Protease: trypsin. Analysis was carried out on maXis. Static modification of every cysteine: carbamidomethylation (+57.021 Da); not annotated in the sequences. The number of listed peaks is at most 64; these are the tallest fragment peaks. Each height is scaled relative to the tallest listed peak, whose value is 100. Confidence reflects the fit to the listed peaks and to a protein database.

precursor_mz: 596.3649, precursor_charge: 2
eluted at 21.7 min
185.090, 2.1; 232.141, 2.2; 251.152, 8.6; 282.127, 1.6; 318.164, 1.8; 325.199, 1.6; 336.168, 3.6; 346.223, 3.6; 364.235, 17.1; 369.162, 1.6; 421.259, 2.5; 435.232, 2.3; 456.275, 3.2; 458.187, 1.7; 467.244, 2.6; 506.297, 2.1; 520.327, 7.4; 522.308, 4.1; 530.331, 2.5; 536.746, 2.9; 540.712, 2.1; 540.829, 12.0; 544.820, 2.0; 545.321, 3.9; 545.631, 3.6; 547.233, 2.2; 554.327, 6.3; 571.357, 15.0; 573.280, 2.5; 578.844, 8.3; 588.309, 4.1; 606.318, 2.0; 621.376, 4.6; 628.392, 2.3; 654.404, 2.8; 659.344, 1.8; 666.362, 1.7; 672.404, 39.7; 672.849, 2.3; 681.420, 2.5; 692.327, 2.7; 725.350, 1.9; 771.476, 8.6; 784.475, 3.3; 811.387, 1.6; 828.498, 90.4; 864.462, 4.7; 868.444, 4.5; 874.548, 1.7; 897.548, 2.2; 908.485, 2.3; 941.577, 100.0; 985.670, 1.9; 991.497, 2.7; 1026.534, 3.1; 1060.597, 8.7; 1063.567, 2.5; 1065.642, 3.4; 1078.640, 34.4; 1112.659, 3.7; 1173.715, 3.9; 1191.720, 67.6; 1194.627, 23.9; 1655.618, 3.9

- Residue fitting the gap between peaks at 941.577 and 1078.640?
  Measured gap 137.063 versus residue mass 137.059: a match to histidine (H).

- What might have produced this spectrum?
  #1 LHLGVTPSVIR, 0.99

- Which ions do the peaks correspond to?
  571.357 -> y5 | 672.404 -> y6 | 771.476 -> y7 | 828.498 -> y8 | 941.577 -> y9 | 1078.640 -> y10 | 251.152 -> b2 | 364.235 -> b3 | 421.259 -> b4 | 520.327 -> b5 | 621.376 -> b6 | 554.327 -> y5-NH3 | 654.404 -> y6-H2O | 346.223 -> b3-H2O | 1191.720 -> precursor

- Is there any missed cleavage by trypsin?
  The peptide contains none.

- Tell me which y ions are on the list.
  y5, y6, y7, y8, y9 and y10.

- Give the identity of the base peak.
  Peak at m/z 941.577, assigned y9: the last 9 residues (LGVTPSVIR), charge 1+.